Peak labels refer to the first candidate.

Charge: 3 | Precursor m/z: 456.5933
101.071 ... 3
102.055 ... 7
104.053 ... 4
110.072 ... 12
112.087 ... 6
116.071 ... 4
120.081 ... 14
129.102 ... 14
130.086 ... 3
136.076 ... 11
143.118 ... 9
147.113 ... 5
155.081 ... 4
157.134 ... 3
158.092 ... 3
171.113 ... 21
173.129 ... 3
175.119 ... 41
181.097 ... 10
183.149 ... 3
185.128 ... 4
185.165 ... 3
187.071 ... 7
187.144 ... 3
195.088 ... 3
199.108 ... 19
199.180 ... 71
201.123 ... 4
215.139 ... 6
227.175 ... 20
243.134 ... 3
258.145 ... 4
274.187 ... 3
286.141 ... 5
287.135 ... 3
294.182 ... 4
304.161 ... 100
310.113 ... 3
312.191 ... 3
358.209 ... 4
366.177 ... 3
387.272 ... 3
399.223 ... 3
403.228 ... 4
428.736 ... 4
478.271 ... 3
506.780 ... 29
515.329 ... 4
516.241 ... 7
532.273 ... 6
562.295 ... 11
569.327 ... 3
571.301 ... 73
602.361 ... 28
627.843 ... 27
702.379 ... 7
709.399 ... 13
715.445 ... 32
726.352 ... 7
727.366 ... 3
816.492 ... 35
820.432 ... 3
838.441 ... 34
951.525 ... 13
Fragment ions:
175.12 y1 +R
304.16 y2 +E
516.24 y4 +PD
428.74 y7 2+ +LAR
478.27 y8 2+ +V
506.78 y9 2+ +G
571.30 y10 2+ +E
627.84 y11 2+ +L
227.18 b2 +LL
158.09 y1-NH3
287.14 y2-NH3
726.35 y6-NH3
562.30 y10-H2O 2+
199.18 a2
157.13 int LA-CO
185.13 int LA
187.07 int EG
215.14 int LE-CO
243.13 int LE
286.14 int EGV
102.06 immonium E
112.09 immonium R-NH3
Shortlist:
1. LLEGVLARPDER: secure, 99%
Chemical formula: C59H102N18O19
Order taken from the database: L6-R8, P9-D10
Likely also present: PTISQLVR (2+, m/z 457.28): b2 199.11, y2 274.19, b3 312.19, y3 387.27, b4 399.22, y4 515.33, y5 602.36, y6 715.45, y7 816.49

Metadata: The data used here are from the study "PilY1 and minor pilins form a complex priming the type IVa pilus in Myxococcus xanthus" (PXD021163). The sample was prepared from Myxococcus xanthus DK 1622. Sample conditions: strain: DK1622 derivative. The protein sample was treated with trypsin for digestion. Instrument | Q Exactive.